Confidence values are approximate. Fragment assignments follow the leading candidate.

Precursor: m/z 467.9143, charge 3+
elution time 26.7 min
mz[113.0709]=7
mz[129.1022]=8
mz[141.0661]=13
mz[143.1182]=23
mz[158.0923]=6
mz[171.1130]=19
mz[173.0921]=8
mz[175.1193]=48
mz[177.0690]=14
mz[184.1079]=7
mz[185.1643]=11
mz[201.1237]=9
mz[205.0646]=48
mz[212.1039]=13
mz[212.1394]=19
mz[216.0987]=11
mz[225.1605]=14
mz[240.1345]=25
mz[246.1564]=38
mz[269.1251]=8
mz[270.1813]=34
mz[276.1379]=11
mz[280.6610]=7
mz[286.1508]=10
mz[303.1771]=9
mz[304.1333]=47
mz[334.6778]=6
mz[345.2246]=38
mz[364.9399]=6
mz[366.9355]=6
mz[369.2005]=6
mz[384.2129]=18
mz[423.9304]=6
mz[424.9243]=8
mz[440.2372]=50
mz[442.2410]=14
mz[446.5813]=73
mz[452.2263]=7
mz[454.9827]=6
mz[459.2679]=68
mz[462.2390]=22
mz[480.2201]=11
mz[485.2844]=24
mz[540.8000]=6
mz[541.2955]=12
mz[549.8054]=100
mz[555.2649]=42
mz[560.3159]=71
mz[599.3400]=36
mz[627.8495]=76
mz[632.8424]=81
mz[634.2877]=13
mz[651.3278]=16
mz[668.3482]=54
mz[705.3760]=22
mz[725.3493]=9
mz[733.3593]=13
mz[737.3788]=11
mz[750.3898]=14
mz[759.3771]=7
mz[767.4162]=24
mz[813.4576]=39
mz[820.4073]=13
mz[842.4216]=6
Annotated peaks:
141.0661 → b2-CH4SO
143.1182 → internal VA-CO
158.0923 → y1-NH3
171.1130 → internal VA
175.1193 → y1
177.0690 → a2
201.1237 → internal VT
205.0646 → b2
216.0987 → internal TN
240.1345 → b3-CH4SO
246.1564 → y2
276.1379 → a3
280.6610 → y5²⁺
286.1508 → internal ER
304.1333 → b3
345.2246 → y3
442.2410 → y4-NH3
446.5813 → prec-CH4SO³⁺
459.2679 → y4
462.2390 → prec-NH3³⁺
485.2844 → y9²⁺
540.8000 → y10-H2O²⁺
541.2955 → y10-NH3²⁺
549.8054 → y10²⁺
560.3159 → y5
599.3400 → y11²⁺
627.8495 → y12²⁺
813.4576 → y8
842.4216 → b8
Ranking:
#1 M(ox)GVERPGVTNVAR | 99%
Calculated monoisotopic mass: 1400.7194 Da | Mass error: +1.2 ppm | Bonds covered: 10 of 12 | Protein: Ribosomal protein S6 kinase alpha-5 (RPS6KA5, O75582) | Observed mass: 1400.721 Da | Residues the ladder does not order: P6-V8

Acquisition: The sample material stems from Homo sapiens. Fragmentation used: HCD.